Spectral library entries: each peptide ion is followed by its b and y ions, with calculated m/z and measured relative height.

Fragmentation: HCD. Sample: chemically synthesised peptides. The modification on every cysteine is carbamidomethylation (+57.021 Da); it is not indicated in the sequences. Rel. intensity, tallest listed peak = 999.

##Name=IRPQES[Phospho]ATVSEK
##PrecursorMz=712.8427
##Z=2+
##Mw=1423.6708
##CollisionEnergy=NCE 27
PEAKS
147.113 , 330 = y1
270.192 , 819 = b2
276.155 , 190 = y2
363.187 , 759 = y3
462.256 , 130 = y4
495.304 , 90 = b4
563.304 , 90 = y5
624.346 , 130 = b5
634.341 , 280 = y6
1062.498 , 200 = b9
1155.493 , 999 = y10
1278.573 , 170 = b11

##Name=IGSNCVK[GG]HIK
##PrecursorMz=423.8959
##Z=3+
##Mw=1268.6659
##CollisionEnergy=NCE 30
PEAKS
147.113 , 210 = y1
171.113 , 70 = b2
260.197 , 150 = y2
397.256 , 240 = y3
449.750 , 140 = y6(2+)
506.771 , 200 = y7(2+)
550.287 , 340 = y8(2+)
578.798 , 999 = y9(2+)
639.394 , 290 = y4
738.462 , 190 = y5
898.493 , 180 = y6
1010.484 , 90 = b8
1012.536 , 60 = y7

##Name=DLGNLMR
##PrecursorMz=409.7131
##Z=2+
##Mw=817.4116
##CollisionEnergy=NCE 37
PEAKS
175.119 , 370 = y1
229.118 , 100 = b2
306.159 , 140 = y2
419.243 , 110 = y3
533.286 , 110 = y4
590.308 , 999 = y5

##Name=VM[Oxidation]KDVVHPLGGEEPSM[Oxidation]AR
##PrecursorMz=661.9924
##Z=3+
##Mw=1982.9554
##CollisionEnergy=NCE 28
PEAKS
175.119 , 28 = y1
247.111 , 222 = b2
289.142 , 28 = y5(2+)
413.218 , 222 = b7(2+)
461.744 , 55 = b8(2+)
490.233 , 28 = b4
518.286 , 166 = b9(2+)
546.797 , 83 = b10(2+)
577.276 , 222 = y5
580.274 , 916 = y11(2+)
589.301 , 55 = b5
648.804 , 139 = y12(2+)
688.370 , 55 = b6
698.338 , 55 = y13(2+)
704.350 , 111 = b13(2+)
706.319 , 83 = y6
747.872 , 139 = y14(2+)
805.386 , 361 = y15(2+)
825.429 , 361 = b7
835.361 , 28 = y7
869.433 , 999 = y16(2+)
892.383 , 111 = y8
942.951 , 55 = y17(2+)
949.404 , 500 = y9
1062.488 , 111 = y10
1159.541 , 278 = y11

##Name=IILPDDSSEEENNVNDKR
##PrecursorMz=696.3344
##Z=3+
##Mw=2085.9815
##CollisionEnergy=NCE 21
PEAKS
227.175 , 460 = b2
303.214 , 20 = y2
340.259 , 160 = b3
710.819 , 10 = y12(2+)
768.332 , 10 = y13(2+)
825.846 , 20 = y14(2+)
874.372 , 999 = y15(2+)
930.914 , 559 = y16(2+)
987.456 , 40 = y17(2+)

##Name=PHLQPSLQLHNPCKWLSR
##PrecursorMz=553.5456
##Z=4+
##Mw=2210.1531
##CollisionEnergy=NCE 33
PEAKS
175.119 , 160 = y1
235.119 , 999 = b2
238.634 , 50 = b4(2+)
262.151 , 180 = y2
281.161 , 30 = y4(2+)
287.161 , 60 = b5(2+)
330.677 , 130 = b6(2+)
345.208 , 30 = y5(2+)
348.203 , 190 = b3
375.235 , 430 = y3
399.870 , 20 = y9(3+)
425.224 , 30 = y6(2+)
437.564 , 10 = y10(3+)
451.248 , 20 = b8(2+)
473.750 , 170 = y7(2+)
476.262 , 549 = b4
517.945 , 20 = y12(3+)
530.771 , 150 = y8(2+)
561.314 , 669 = y4
576.320 , 50 = b10(2+)
579.307 , 190 = y14(3+)
599.301 , 310 = y9(2+)
633.341 , 120 = b11(2+)
655.843 , 260 = y10(2+)
660.346 , 190 = b6
681.867 , 30 = b12(2+)
689.409 , 170 = y5
705.374 , 30 = y17(3+)
719.872 , 220 = y11(2+)
773.430 , 130 = b7
776.414 , 180 = y12(2+)
819.930 , 150 = y13(2+)
825.930 , 50 = b14(2+)
849.440 , 60 = y6
868.457 , 400 = y14(2+)
901.489 , 90 = b8
946.493 , 639 = y7
1014.573 , 40 = b9
1060.536 , 270 = y8
1197.595 , 100 = y9